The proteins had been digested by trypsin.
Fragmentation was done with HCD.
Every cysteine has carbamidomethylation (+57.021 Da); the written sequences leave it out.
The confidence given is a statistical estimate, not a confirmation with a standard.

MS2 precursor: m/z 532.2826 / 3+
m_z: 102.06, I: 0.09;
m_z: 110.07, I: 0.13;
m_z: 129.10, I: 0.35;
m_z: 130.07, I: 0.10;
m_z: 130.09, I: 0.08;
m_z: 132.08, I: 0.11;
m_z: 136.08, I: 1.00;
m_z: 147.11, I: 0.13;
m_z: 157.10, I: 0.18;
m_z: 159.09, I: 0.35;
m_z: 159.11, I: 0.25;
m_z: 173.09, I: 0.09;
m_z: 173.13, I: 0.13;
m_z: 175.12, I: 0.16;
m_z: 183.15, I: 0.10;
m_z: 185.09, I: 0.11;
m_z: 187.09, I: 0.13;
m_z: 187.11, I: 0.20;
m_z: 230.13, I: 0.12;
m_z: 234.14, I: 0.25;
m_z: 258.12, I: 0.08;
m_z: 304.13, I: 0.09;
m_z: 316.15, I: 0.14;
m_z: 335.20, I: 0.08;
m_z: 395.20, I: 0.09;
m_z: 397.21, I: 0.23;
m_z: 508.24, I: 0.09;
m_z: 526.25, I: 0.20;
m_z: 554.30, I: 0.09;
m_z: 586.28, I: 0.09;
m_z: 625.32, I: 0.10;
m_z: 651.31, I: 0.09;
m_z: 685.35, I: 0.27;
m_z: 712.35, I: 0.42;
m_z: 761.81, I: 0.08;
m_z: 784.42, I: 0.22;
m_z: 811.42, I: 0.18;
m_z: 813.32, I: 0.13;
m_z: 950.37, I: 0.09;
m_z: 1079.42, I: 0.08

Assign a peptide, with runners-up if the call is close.
- SPGTKDVVVSVEYSK, 99%

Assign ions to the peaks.
y1	147.11
y2	234.14
y3	397.21
y4	526.25
y5	625.32
y6	712.35
y7	811.42
b2	185.09
b6	586.28
b7	685.35
b8	784.42
y1-H2O	129.10
y1-NH3	130.09
y4-H2O	508.24
a2	157.10
int VS-CO	159.11
int VS	187.11
int SVE	316.15
immonium E	102.06
immonium Y	136.08

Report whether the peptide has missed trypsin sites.
The chain stayed uncut after K5, which makes 1.